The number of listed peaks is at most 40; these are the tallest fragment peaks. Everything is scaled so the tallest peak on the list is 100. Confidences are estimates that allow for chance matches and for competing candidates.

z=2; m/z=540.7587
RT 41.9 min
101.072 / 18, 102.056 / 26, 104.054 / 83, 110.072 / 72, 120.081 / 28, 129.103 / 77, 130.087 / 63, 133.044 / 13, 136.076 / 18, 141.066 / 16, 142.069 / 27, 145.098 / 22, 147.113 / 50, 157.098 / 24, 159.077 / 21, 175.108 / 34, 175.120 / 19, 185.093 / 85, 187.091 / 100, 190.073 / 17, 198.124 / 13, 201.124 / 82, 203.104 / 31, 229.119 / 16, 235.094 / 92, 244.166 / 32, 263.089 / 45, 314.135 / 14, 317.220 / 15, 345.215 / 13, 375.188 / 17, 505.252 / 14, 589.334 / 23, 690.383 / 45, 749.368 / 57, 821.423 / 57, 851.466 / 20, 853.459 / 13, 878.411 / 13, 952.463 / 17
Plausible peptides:
1. TTEPFC(cam)TPK	99%
Calculated monoisotopic mass: 1079.4957 Da; Error: +6.6 ppm; Bond coverage: 6 of 8; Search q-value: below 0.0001; Protein's organism: Candida albicans; Residues the ladder does not order: P4-F5
Peak assignments: {"147.11": "y1", "244.17": "y2", "345.22": "y3", "505.25": "y4", "749.37": "y6", "375.19": "y6^2+", "878.41": "y7", "203.10": "b2", "129.10": "y1-18", "130.09": "y1-17", "185.09": "b2-18", "314.14": "b3-18", "175.11": "a2", "102.06": "imm. E", "120.08": "imm. F", "133.04": "imm. C(cam)"}

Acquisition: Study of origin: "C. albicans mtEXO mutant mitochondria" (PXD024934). The sample material stems from Candida albicans. Sample conditions: material: isolated mitochondria; extract: FASP trypsin digest. Digest: trypsin. Note that the data were acquired on LTQ Orbitrap Elite with HCD fragmentation.